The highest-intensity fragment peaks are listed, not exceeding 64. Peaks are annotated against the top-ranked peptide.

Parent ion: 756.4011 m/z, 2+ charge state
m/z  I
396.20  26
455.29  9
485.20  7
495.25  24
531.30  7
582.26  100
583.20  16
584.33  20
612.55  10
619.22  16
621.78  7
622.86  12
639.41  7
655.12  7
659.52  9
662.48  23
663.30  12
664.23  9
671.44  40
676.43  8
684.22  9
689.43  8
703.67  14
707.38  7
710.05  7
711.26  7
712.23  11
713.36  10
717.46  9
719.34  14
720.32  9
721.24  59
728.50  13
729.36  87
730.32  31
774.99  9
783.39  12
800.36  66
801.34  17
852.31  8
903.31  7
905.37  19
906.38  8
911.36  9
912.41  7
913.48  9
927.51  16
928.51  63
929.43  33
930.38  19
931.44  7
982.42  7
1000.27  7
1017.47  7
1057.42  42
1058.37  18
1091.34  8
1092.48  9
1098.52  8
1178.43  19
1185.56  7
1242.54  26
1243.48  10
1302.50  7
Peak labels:
396.20	y3
495.25	y4
582.26	y5
729.36	y6
800.36	y7
928.51	y8
1057.42	y9
1185.56	y10
1242.54	y11
621.78	y11^2
671.44	y12^2
455.29	b5
584.33	b6
712.23	b7
783.39	b8
1017.47	b10
913.48	b9-NH3
1000.27	b10-NH3
1098.52	b11-H2O
583.20	y5 M+1
730.32	y6 M+1
801.34	y7 M+1
929.43	y8 M+1
1058.37	y9 M+1
1243.48	y11 M+1
Likeliest peptide: VAVGQEQAFSVNTR[+6.0201]
Estimated probability: 0.99
Chemical formula: C58[13C]6H104N20O22
Explained intensity: 60%
Bonds covered: 10 of 13
Source protein: Filamin-C (FLNC, Q14315)
Residues: 978-991
Neutral mass: 1510.788 Da
Residues whose order the peaks leave open: V1-A2, N12-R14

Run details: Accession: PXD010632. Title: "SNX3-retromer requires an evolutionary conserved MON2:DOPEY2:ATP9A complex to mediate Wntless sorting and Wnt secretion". Sample organism: Homo sapiens. Conditions of this sample: strain: RPE-1; material: cell lysate; extract: GFP nanotrap immunoprecipitation; silac channels: GFP (light), GFP-SNX3 (medium), GFP-SNX12 (heavy). Digestion: trypsin. Instrument and fragmentation method: LTQ Orbitrap Velos, CID. Fragment tolerance: 0.5 m/z.